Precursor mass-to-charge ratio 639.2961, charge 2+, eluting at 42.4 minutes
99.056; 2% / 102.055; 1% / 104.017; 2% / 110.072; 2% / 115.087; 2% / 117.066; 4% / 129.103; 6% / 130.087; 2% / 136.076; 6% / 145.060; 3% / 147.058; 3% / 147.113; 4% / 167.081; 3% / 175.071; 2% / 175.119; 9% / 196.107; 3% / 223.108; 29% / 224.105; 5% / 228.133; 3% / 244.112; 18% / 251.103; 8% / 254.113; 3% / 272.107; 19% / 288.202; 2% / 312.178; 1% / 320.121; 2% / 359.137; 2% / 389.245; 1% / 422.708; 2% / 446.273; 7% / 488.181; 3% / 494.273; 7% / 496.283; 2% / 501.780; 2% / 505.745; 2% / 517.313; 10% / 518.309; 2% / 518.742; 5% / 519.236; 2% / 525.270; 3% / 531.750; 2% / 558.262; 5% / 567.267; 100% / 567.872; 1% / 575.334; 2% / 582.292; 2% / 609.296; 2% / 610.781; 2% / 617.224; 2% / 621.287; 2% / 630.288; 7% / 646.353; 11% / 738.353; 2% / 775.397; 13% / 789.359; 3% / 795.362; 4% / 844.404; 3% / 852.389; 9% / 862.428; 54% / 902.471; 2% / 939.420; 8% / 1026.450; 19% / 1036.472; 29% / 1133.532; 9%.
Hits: {"GSPC(+71.04)SEEAGTLR": "90%"}
PTMs: propionamide on C4 | Molecular formula: C50H84N16O21S | Calculated monoisotopic mass: 1276.5718 Da | Error: +4.6 ppm | Matched intensity: 67% | Cleavages seen: 11 of 11 | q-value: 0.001 | Protein: Fanconi anemia group I protein (FANCI, Q9NVI1) | Location: 53-64 | Observed mass: 1276.578 Da | Stretches of unproven order: none
Marked peaks: imm(E) = 102.055, a2 = 117.066, b2 = 145.060, y1 = 175.119, b3-H2O = 224.105, internal PC(+71.04)-CO = 244.112, internal PC(+71.04) = 272.107, y2 = 288.202, internal SPC(+71.04) = 359.137, y3 = 389.245, y8-H2O(2+) = 422.708, y4 = 446.273, internal PC(+71.04)SE = 488.181, y5 = 517.313, y9(2+) = 518.742, y10-H2O(2+) = 558.262, y10(2+) = 567.267, y11(2+) = 610.781, internal PC(+71.04)SEE = 617.224, precursor-H2O(2+) = 630.288, y6 = 646.353, y7 = 775.397, y8 = 862.428, y9 = 1036.472, y10 = 1133.532

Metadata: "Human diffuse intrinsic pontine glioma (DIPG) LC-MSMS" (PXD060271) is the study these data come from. Species of origin: Homo sapiens. The digestion used trypsin. Run on Q Exactive HF, fragmented with HCD.